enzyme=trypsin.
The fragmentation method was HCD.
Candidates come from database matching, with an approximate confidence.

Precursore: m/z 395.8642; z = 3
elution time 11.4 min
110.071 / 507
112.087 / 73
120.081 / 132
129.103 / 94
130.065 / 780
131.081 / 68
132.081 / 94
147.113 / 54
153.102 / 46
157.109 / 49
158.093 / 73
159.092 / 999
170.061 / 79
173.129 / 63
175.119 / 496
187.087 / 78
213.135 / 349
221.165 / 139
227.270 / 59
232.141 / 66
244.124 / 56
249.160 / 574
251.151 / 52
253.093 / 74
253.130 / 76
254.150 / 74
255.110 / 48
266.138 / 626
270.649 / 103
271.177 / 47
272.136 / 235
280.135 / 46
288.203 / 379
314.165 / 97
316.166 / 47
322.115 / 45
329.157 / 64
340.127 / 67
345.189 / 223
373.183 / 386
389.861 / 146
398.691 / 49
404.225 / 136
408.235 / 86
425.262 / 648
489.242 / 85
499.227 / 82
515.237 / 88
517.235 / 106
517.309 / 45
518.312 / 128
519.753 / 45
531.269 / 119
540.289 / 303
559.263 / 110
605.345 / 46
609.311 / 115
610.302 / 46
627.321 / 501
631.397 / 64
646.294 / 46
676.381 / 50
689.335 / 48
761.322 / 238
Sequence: RDTWSDHIR
Assignment confidence: 0.99
Alternative assignments: none
Molecular formula: C50H76N18O16 | Calculated monoisotopic mass: 1184.5687 Da | Matched intensity: 62% | Backbone bonds with an ion: 8 of 8 | Precursor neutral mass: 1184.571 Da
Fragment annotation:
110.071 / 507 (immonium H)
112.087 / 73 (immonium R-NH3)
120.081 / 132 (?)
129.103 / 94 (?)
130.065 / 780 (?)
131.081 / 68 (?)
132.081 / 94 (?)
147.113 / 54 (?)
153.102 / 46 (?)
157.109 / 49 (y1-H2O)
158.093 / 73 (y1-NH3)
159.092 / 999 (immonium W)
170.061 / 79 (?)
173.129 / 63 (?)
175.119 / 496 (y1)
187.087 / 78 (?)
213.135 / 349 (y3²⁺)
221.165 / 139 (?)
227.270 / 59 (?)
232.141 / 66 (?)
244.124 / 56 (?)
249.160 / 574 (?)
251.151 / 52 (internal HI)
253.093 / 74 (internal DH)
253.130 / 76 (?)
254.150 / 74 (?)
255.110 / 48 (b2-NH3)
266.138 / 626 (?)
270.649 / 103 (y4²⁺)
271.177 / 47 (y2-NH3)
272.136 / 235 (b2)
280.135 / 46 (b4²⁺)
288.203 / 379 (y2)
314.165 / 97 (y5²⁺)
316.166 / 47 (?)
322.115 / 45 (internal SDH-H2O)
329.157 / 64 (?)
340.127 / 67 (internal SDH)
345.189 / 223 (a3)
373.183 / 386 (b3)
389.861 / 146 (p-H2O³⁺)
398.691 / 49 (y6-NH3²⁺)
404.225 / 136 (?)
408.235 / 86 (y3-NH3)
425.262 / 648 (y3)
489.242 / 85 (?)
499.227 / 82 (?)
515.237 / 88 (y8²⁺)
517.235 / 106 (?)
517.309 / 45 (?)
518.312 / 128 (?)
519.753 / 45 (?)
531.269 / 119 (a4)
540.289 / 303 (y4)
559.263 / 110 (b4)
605.345 / 46 (?)
609.311 / 115 (y5-H2O)
610.302 / 46 (?)
627.321 / 501 (y5)
631.397 / 64 (?)
646.294 / 46 (b5)
676.381 / 50 (?)
689.335 / 48 (?)
761.322 / 238 (b6)